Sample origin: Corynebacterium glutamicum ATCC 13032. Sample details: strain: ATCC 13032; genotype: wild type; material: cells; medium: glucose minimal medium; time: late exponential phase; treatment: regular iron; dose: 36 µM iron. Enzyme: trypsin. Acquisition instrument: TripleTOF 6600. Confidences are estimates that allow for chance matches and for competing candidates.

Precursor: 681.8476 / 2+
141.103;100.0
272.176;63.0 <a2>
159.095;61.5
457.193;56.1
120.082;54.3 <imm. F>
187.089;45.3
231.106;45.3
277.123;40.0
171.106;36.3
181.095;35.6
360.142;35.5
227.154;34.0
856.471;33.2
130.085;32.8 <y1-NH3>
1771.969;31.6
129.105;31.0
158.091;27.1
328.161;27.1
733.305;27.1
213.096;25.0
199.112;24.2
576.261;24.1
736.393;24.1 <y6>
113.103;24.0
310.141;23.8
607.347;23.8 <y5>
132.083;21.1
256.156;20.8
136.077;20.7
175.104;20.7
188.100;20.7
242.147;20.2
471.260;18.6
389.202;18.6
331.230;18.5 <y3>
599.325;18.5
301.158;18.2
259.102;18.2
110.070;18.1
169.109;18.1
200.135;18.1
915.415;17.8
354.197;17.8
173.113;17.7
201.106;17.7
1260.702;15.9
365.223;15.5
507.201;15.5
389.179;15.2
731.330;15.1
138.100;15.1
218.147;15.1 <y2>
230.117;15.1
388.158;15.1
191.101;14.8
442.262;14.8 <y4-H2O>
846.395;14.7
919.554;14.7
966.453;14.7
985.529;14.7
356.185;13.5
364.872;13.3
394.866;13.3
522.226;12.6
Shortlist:
* LWPTEEFELAK, probability 0.90
Formula: C65H95N13O19
Theoretical neutral mass: 1361.6867 Da
Mass error: -4.5 ppm
Intensity explained: 15%
Backbone bonds with an ion: 4 of 10
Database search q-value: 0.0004
Order not fixed by the main ion series: L1-E5, F7-E8, A10-K11